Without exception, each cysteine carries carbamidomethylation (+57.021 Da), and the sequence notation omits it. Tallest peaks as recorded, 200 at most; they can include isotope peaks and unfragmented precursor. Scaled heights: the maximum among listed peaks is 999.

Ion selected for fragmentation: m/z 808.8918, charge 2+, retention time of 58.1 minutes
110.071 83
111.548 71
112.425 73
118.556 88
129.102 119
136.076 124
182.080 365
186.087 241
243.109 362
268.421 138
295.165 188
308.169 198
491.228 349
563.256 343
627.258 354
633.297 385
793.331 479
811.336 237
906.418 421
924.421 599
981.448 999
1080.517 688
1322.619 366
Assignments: 182.080 = y1+; 295.165 = y2+; 308.169 = b3+; 627.258 = b6+; 811.336 = b8+; 924.421 = b9+; 981.448 = b10+; 491.228 = b10++; 1080.517 = b11+; 633.297 = b13++; 1322.619 = b14+; 563.256 = b6-CH4SO+; 793.331 = b8-H2O+; 906.418 = b9-H2O+; 186.087 = int. NA; 243.109 = int. NAG; 110.071 = immonium H; 136.076 = immonium Y
Assignment: AVHGM(ox)DPSIGVNAGLY, 99%
Theoretical neutral mass: 1615.7664 Da
Precursor mass error: +1.6 ppm
Protein's organism: Staphylococcus aureus
Measured neutral mass: 1615.769 Da
Specificity: one end was not made by the enzyme

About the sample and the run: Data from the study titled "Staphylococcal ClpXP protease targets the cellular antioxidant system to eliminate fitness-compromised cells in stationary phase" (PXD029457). The biological material was derived from Staphylococcus aureus. The peptides come from proteins digested with trypsin. Tandem mass spectra were obtained on Orbitrap Fusion Lumos.